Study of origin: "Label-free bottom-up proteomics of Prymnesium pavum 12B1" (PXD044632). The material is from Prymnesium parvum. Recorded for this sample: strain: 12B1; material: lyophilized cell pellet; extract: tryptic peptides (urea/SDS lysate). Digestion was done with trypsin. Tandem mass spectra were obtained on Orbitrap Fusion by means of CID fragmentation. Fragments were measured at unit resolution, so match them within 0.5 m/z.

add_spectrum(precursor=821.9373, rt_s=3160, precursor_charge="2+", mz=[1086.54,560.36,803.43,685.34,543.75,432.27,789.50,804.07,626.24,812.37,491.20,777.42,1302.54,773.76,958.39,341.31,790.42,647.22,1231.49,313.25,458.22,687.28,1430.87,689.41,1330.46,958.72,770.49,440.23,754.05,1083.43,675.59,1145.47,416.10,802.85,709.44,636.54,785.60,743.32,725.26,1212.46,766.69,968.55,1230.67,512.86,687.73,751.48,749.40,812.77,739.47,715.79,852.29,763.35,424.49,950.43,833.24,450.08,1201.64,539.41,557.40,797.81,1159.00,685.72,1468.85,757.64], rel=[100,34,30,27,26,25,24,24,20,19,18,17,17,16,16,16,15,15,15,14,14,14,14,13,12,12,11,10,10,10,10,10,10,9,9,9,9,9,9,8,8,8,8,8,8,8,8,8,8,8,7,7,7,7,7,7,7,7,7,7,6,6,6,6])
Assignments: 416.10 = y3 +LRK | 560.36 = y5 +GS | 675.59 = y6 +D | 1086.54 = y11 | 543.75 = y11++ | 1201.64 = y12 +D | 1302.54 = y13 +T | 687.28 = y14++ +A | 1430.87 = y15 +G | 715.79 = y15++ | 341.31 = b4 | 557.40 = b6 +TD | 725.26 = b8 +PA | 968.55 = b11 +TAA | 1083.43 = b12 +D | 763.35 = y16-H2O++ | 424.49 = b5-H2O | 539.41 = b6-H2O | 636.54 = b7-H2O | 950.43 = b11-H2O | 313.25 = a4 | 626.24 = a7 | 1468.85 = a16
Best candidate: VLGATDPATAADGSLRK (prob. 99%)
PTMs: none; Molecular formula: C69H119N21O25; Monoisotopic mass: 1641.8686 Da; Error: -5.2 ppm; Matched intensity: 42%; Backbone bonds with an ion: 9 of 16; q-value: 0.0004; Protein match: Nucleoside-diphosphate kinase (AB1Y20_013853, A0AB34IGK2); Location: 110-126; Taxon: Prymnesium parvum; Observed mass: 1641.860 Da; Order taken from the database: V1-L2, P7-A8, T9-A11, G13-S14, L15-K17